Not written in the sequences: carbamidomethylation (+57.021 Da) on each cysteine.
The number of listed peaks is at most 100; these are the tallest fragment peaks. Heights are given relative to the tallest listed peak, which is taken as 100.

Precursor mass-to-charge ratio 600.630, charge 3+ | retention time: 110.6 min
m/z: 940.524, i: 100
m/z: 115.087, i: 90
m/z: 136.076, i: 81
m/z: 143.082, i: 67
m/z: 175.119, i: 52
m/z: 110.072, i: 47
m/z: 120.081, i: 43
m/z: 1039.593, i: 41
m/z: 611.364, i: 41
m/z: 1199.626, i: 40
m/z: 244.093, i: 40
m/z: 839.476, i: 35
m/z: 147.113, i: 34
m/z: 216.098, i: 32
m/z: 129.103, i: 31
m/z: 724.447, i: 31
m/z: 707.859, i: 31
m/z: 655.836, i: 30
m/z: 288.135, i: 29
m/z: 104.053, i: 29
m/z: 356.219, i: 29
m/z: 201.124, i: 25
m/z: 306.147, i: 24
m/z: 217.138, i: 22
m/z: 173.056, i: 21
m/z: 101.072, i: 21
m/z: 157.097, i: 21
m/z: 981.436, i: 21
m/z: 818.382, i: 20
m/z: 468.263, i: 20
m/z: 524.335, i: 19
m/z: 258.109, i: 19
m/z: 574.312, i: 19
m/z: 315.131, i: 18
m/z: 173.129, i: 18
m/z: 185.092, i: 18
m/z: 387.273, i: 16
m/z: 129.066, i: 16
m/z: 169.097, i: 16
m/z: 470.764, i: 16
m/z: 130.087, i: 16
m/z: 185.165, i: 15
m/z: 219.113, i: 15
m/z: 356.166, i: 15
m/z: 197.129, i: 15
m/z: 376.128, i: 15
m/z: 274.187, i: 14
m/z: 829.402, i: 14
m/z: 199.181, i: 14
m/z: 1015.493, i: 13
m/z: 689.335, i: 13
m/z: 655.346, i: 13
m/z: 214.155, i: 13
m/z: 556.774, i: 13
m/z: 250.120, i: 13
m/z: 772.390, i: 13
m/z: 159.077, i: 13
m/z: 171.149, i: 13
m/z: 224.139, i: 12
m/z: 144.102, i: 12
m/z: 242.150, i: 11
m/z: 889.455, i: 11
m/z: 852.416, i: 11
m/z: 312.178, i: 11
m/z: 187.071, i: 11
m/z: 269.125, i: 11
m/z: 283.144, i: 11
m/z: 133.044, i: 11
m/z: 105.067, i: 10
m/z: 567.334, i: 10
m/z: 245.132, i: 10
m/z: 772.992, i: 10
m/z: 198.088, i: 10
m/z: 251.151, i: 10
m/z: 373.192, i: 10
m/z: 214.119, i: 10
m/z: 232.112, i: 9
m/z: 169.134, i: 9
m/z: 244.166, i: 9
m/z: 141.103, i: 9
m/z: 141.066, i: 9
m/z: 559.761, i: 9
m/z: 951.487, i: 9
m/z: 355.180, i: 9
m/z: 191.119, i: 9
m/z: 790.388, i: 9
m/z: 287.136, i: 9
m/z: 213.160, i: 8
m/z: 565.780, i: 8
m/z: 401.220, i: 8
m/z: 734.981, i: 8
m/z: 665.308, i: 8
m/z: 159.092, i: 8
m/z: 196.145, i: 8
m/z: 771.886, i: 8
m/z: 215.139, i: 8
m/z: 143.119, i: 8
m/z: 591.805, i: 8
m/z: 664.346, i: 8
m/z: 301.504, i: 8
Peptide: AADGASQCVTDISHLVR, near certain
Mods: only the fixed ones | Molecular formula: C73H122N24O27S | From protein: Nuclear autoantigenic sperm protein (NASP, A0A8V1A5R8) | Species: Gallus gallus | Neutral mass: 1798.868 Da | Order not shown by the fragments: none
Interpreted peaks: {"y8": 940.524, "a2": 115.087, "b2": 143.082, "y1": 175.119, "immonium H": 110.072, "y9": 1039.593, "y5": 611.364, "y10": 1199.626, "int. ADG": 244.093, "y7": 839.476, "int. GAS": 216.098, "y6": 724.447, "y12(2+)": 707.859, "y11-NH3(2+)": 655.836, "immonium Q": 101.072, "y4": 524.335, "b3": 258.109, "b4": 315.131, "y3": 387.273, "y8(2+)": 470.764, "int. SQC": 376.128, "y2": 274.187, "y15(2+)": 829.402, "y11-H2O(2+)": 655.346, "y14(2+)+i": 772.390, "immonium C(cam)": 133.044, "int. GAS-H2O": 198.088, "a4": 287.136, "y14(2+)": 771.886, "y10-NH3(2+)": 591.805, "y11(2+)": 664.346}

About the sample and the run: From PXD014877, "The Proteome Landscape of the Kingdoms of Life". Conditions of this sample: organism: Gallus gallus; fraction: high-pH fraction 7. The sample was digested using trypsin. Mass spectrometer Q Exactive, fragmentation HCD.